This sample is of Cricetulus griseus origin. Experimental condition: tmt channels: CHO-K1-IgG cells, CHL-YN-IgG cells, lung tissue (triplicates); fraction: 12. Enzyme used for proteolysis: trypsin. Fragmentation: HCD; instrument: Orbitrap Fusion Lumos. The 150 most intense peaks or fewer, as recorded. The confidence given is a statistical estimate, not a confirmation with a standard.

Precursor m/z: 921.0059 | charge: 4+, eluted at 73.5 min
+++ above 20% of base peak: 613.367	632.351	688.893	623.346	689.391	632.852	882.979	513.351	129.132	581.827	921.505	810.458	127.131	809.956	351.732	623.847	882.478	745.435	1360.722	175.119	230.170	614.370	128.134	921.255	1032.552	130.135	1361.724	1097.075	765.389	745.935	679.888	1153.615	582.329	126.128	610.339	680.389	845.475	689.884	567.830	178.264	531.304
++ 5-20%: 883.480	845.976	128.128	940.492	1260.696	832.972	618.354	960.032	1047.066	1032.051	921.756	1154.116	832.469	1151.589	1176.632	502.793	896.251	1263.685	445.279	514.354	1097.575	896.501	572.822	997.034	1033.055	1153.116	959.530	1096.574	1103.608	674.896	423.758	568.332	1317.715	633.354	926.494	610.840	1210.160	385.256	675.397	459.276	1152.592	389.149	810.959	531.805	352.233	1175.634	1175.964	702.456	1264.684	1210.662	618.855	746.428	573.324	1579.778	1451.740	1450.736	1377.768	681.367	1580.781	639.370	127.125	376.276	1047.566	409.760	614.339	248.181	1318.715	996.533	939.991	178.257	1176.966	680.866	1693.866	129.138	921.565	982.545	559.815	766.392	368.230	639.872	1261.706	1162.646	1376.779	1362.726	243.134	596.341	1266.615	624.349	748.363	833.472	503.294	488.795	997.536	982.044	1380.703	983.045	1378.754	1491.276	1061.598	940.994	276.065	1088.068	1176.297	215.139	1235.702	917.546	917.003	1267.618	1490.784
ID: [TMT6plex]-K[TMT6plex]DGSASGTTLLEALDC[Carbamidomethyl]ILPPTRPTDK[Succinyl]PLR
Reliability: 0.90
PTMs: a TMT 6/10/11-plex tag on the N-terminus, a TMT 6/10/11-plex tag on K1, carbamidomethylation on C16 and succinylation on K26; Molecular formula: C154[13C]8H272N40[15N]2O52S; Calculated monoisotopic mass: 3679.9861 Da; Error: +2.3 ppm; Backbone bonds with an ion: 17 of 28; Observed mass: 3679.994 Da
Peak labels:
| m/z | ion |
|---|---|
| 126.128 | reporter |
| 127.125 | reporter |
| 127.131 | reporter |
| 128.128 | reporter |
| 128.134 | reporter |
| 129.132 | reporter |
| 129.138 | reporter |
| 130.135 | reporter |
| 175.119 | y1 |
| 215.139 | internal TL |
| 230.170 | intact tag |
| 243.134 | internal LE |
| 276.065 | internal DC[Carbamidomethyl] |
| 351.732 | b2 2+ |
| 352.233 | b2 2+ isotope |
| 368.230 | y3-NH3 |
| 385.256 | y3 |
| 389.149 | internal LDC[Carbamidomethyl] |
| 423.758 | b4 2+ |
| 459.276 | b5 2+ |
| 502.793 | b6 2+ |
| 503.294 | b6 2+ isotope |
| 531.304 | b7 2+ |
| 531.805 | b7 2+ isotope |
| 572.822 | b8-H2O 2+ |
| 573.324 | b8-H2O 2+ isotope |
| 581.827 | b8 2+ |
| 582.329 | b8 2+ isotope |
| 596.341 | y4-NH3 |
| 613.367 | y4 |
| 614.370 | y4 isotope |
| 623.346 | b9-H2O 2+ |
| 623.847 | b9-H2O 2+ isotope |
| 624.349 | b9-H2O 2+ 2nd isotope |
| 632.351 | b9 2+ |
| 632.852 | b9 2+ isotope |
| 633.354 | b9 2+ 2nd isotope |
| 679.888 | b10-H2O 2+ |
| 680.389 | b10-H2O 2+ isotope |
| 680.866 | y11-NH3 2+ |
| 681.367 | y11-NH3 2+ isotope |
| 688.893 | b10 2+ |
| 689.391 | b10 2+ isotope |
| 702.456 | b2 |
| 745.435 | b11 2+ |
| 745.935 | b11 2+ isotope |
| 809.956 | b12 2+ |
| 810.458 | b12 2+ isotope |
| 810.959 | b12 2+ 2nd isotope |
| 845.475 | b13 2+ |
| 845.976 | b13 2+ isotope |
| 882.478 | y14 2+ |
| 882.979 | y14 2+ isotope |
| 883.480 | y14 2+ 2nd isotope |
| 917.546 | b5 |
| 926.494 | y7 |
| 939.991 | y15 2+ |
| 940.492 | y15 2+ isotope |
| 940.994 | y15 2+ 2nd isotope |
| 959.530 | b15 2+ |
| 960.032 | b15 2+ isotope |
| 996.533 | y16 2+ |
| 997.034 | y16 2+ isotope |
| 997.536 | y16 2+ 2nd isotope |
| 1032.051 | y17 2+ |
| 1032.552 | y17 2+ isotope |
| 1033.055 | y17 2+ 2nd isotope |
| 1061.598 | b7 |
| 1088.068 | y18-NH3 2+ |
| 1096.574 | y18 2+ |
| 1097.075 | y18 2+ isotope |
| 1097.575 | y18 2+ 2nd isotope |
| 1153.116 | y19 2+ |
| 1153.615 | y19 2+ isotope |
| 1154.116 | y19 2+ 2nd isotope |
| 1162.646 | b8 |
| 1235.702 | a9 |
| 1263.685 | b9 |
| 1264.684 | b9 isotope |
| 1360.722 | y11-NH3 |
| 1361.724 | y11-NH3 isotope |
| 1362.726 | y11-NH3 2nd isotope |
| 1376.779 | b10 |